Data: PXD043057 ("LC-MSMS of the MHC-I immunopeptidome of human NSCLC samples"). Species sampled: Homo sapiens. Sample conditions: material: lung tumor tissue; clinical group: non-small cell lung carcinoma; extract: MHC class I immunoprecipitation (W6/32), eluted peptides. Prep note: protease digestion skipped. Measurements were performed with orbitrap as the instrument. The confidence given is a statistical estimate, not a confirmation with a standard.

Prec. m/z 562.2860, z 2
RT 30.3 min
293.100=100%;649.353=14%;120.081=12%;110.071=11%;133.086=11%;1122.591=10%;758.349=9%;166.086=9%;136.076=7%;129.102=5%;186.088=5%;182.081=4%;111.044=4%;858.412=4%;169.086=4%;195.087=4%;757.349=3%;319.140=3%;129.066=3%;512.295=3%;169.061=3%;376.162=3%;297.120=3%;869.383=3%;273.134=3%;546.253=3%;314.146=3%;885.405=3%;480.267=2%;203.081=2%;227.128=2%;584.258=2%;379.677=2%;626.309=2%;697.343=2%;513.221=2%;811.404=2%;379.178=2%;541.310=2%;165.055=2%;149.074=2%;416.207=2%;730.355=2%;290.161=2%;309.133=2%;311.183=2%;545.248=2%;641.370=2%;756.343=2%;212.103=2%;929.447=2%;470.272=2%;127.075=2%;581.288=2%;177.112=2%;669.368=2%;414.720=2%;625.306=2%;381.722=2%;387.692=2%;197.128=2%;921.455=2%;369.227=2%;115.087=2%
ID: GQQLLAHGHY
Chance of being right: 99%
Calculated monoisotopic mass: 1122.5570 Da
Share of listed intensity explained: 16%
Backbone bonds with an ion: 8 of 9
Measured neutral mass: 1122.557 Da
Peak labels: 110.071 is immonium H | 136.076 is immonium Y | 169.061 is b2-NH3 | 182.081 is y1 | 186.088 is b2 | 297.120 is b3-NH3 | 314.146 is b3 | 319.140 is y2 | 376.162 is y3 | 513.221 is y4 | 584.258 is y5 | 697.343 is y6 | 921.455 is y8-NH3